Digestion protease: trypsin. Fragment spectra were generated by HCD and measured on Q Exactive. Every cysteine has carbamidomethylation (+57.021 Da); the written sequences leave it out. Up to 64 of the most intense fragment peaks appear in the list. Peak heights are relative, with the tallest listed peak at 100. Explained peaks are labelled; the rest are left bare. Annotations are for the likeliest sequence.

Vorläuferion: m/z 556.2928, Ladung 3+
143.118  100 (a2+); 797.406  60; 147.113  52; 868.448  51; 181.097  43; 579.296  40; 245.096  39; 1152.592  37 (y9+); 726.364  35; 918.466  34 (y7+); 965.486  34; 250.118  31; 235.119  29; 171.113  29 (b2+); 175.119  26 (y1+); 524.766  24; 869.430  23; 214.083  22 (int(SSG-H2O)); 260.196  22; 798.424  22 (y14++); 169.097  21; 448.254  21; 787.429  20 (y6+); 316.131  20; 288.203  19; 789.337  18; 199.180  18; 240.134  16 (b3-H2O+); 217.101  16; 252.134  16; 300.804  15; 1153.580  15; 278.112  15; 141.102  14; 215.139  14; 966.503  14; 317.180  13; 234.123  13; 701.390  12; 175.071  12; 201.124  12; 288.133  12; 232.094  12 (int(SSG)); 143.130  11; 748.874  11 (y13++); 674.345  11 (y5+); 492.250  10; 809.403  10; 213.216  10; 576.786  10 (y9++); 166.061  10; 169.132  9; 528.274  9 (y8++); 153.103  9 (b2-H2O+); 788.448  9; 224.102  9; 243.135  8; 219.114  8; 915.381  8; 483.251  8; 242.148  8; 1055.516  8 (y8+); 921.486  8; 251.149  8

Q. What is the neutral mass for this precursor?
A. The m/z less the proton mass (1.00728), all multiplied by 3, is 1665.857 Da.

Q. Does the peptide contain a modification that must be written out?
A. Nope.

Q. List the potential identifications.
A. AVSSGLPHMIEELQR
How sure: 99%
Lower-ranked matches: none close
Probable co-eluting peptide: M[Oxidation]PAAFMGMLK [z=2] - y1+ 147.113, b2+ 245.096, y2+ 260.196, b3+ 316.131, y4+ 448.254, y5+ 579.296, y6+ 726.364, y7+ 797.406, y9+ 965.486